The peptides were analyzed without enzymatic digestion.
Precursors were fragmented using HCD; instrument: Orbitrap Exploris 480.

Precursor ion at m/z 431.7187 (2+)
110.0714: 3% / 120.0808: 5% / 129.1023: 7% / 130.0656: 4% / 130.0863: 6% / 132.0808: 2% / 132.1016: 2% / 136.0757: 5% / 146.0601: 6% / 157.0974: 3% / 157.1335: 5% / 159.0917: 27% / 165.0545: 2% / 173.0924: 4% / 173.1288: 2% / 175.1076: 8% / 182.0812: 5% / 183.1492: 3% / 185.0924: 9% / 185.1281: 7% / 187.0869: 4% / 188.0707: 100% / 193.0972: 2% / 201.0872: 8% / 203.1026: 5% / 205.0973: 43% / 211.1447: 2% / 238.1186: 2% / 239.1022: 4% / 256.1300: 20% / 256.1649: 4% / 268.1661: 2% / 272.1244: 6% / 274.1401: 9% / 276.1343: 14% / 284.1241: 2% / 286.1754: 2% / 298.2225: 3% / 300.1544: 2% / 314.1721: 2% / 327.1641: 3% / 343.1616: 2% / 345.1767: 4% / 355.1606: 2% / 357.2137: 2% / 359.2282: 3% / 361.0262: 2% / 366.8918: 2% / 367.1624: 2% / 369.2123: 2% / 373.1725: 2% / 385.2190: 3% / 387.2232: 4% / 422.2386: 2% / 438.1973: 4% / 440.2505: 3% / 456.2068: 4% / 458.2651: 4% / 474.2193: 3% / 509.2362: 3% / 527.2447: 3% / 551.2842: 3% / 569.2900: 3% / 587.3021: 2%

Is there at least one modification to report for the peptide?
Negative.

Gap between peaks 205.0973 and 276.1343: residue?
For a gap of 71.0370, the match is alanine (A), with residue mass 71.0371.

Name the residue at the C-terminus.
Residue: tryptophan (W).

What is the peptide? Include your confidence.
TTAIAEAW
Estimated confidence: 99%

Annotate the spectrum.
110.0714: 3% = n/a / 120.0808: 5% = n/a / 129.1023: 7% = n/a / 130.0656: 4% = n/a / 130.0863: 6% = n/a / 132.0808: 2% = n/a / 132.1016: 2% = n/a / 136.0757: 5% = n/a / 146.0601: 6% = n/a / 157.0974: 3% = n/a / 157.1335: 5% = n/a / 159.0917: 27% = imm(W) / 165.0545: 2% = n/a / 173.0924: 4% = n/a / 173.1288: 2% = n/a / 175.1076: 8% = a2 / 182.0812: 5% = n/a / 183.1492: 3% = n/a / 185.0924: 9% = b2-H2O / 185.1281: 7% = n/a / 187.0869: 4% = y1-H2O / 188.0707: 100% = n/a / 193.0972: 2% = n/a / 201.0872: 8% = n/a / 203.1026: 5% = b2 / 205.0973: 43% = y1 / 211.1447: 2% = n/a / 238.1186: 2% = n/a / 239.1022: 4% = n/a / 256.1300: 20% = b3-H2O / 256.1649: 4% = int. AIA / 268.1661: 2% = int. TAI-H2O / 272.1244: 6% = int. AEA / 274.1401: 9% = b3 / 276.1343: 14% = y2 / 284.1241: 2% = n/a / 286.1754: 2% = int. TAI / 298.2225: 3% = n/a / 300.1544: 2% = n/a / 314.1721: 2% = int. IAE / 327.1641: 3% = n/a / 343.1616: 2% = n/a / 345.1767: 4% = n/a / 355.1606: 2% = n/a / 357.2137: 2% = int. TAIA / 359.2282: 3% = a4 / 361.0262: 2% = n/a / 366.8918: 2% = n/a / 367.1624: 2% = n/a / 369.2123: 2% = b4-H2O / 373.1725: 2% = n/a / 385.2190: 3% = n/a / 387.2232: 4% = b4 / 422.2386: 2% = n/a / 438.1973: 4% = n/a / 440.2505: 3% = b5-H2O / 456.2068: 4% = n/a / 458.2651: 4% = b5 / 474.2193: 3% = n/a / 509.2362: 3% = n/a / 527.2447: 3% = n/a / 551.2842: 3% = n/a / 569.2900: 3% = b6-H2O / 587.3021: 2% = b6

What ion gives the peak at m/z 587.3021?
For m/z 587.3021, the assignment is b6: the first 6 residues (TTAIAE), charge 1+.

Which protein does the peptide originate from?
Tubulin alpha-1A chain (TUBA1A, Q71U36, Homo sapiens), residues 381 to 388; it is shared, with other genes numbering 5.

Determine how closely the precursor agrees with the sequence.
The calculated value is m/z 431.7189, and the resulting error is -0.4 ppm.

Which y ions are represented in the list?
y1 and y2.